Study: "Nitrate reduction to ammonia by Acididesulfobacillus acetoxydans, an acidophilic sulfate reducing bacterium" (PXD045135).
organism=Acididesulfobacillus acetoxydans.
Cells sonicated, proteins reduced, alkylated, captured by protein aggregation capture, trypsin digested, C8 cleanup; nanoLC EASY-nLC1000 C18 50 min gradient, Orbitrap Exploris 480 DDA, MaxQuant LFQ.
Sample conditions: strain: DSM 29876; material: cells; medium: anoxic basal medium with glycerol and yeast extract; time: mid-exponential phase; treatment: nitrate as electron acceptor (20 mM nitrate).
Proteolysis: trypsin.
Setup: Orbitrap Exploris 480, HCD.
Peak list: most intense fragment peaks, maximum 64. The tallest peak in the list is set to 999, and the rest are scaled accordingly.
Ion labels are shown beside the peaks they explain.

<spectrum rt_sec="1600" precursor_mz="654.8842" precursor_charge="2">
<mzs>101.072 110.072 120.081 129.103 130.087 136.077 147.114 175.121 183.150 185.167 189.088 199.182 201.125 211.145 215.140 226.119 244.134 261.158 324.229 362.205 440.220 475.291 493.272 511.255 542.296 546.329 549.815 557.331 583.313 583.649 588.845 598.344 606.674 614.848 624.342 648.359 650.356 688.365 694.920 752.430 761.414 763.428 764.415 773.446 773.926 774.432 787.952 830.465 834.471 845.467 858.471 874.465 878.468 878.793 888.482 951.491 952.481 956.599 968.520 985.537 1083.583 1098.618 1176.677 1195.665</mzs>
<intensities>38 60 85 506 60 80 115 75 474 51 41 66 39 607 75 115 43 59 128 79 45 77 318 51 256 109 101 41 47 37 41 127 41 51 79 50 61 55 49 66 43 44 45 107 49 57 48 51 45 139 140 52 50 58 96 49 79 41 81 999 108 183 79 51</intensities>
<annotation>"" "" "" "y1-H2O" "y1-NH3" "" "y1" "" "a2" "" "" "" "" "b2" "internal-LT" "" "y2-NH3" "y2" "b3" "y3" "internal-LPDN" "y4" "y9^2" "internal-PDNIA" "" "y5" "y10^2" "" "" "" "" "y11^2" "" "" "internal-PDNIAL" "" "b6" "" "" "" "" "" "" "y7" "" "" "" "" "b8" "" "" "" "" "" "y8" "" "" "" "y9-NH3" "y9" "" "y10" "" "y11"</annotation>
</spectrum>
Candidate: LPLPDNIALTNK
Match probability: 99%
Mods: none
Molecular formula: C59H101N15O18
Calculated mass: 1307.7449 Da
Mass error: +6.8 ppm
Order not fixed by the main ion series: none